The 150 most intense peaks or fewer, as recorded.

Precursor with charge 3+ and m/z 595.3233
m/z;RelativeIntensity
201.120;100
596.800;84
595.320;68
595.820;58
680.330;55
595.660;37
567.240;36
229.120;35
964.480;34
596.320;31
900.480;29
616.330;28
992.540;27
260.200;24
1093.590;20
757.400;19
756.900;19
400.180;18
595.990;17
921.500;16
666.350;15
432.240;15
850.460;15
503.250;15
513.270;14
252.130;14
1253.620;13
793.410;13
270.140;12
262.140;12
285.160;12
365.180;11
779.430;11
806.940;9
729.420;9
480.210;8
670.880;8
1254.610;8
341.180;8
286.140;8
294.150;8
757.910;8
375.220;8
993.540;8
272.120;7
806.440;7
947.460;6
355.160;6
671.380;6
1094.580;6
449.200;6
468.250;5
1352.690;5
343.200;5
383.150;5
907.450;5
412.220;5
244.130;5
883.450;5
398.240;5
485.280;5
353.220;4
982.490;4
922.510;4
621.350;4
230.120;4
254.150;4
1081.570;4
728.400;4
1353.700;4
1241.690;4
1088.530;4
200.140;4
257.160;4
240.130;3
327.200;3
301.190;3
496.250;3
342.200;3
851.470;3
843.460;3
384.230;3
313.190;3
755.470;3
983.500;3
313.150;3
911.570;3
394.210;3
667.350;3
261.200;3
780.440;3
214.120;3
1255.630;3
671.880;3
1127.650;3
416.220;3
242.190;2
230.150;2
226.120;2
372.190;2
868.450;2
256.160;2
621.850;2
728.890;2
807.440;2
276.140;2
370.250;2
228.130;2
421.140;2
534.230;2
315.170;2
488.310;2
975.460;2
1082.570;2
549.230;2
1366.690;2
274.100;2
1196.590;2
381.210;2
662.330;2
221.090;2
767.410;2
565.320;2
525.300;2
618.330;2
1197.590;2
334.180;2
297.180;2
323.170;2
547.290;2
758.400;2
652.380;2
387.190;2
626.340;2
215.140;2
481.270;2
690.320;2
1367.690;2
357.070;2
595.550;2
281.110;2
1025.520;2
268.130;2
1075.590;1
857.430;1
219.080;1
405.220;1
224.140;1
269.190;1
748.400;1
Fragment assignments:
- 260.200: y2
- 375.220: y3
- 488.310: y4
- 755.470: y7
- 911.570: y8
- 1127.650: y10
- 1241.690: y11
- 621.350: y11 2+
- 670.880: y12 2+
- 728.400: y13 2+
- 756.900: y14 2+
- 806.440: y15 2+
- 748.400: y14-NH3 2+
- 254.150: b3-H2O
- 621.850: y11 2+ isotope
- 671.380: y12 2+ isotope
- 671.880: y12 2+ 2nd isotope
- 757.400: y14 2+ isotope
- 806.940: y15 2+ isotope
- 807.440: y15 2+ 2nd isotope
Best hit: ATVGDVNTDRPGLLDLK
Estimated confidence: 90%
Alternatives: none
Formula: C76H130N22O27
Error: +0.3 ppm
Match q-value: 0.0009
Precursor neutral mass: 1782.948 Da

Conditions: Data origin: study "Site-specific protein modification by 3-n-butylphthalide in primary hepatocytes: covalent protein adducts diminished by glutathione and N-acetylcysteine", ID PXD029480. The sample was prepared from Rattus norvegicus. The digesting enzyme was trypsin. Data were collected on Q Exactive HF-X.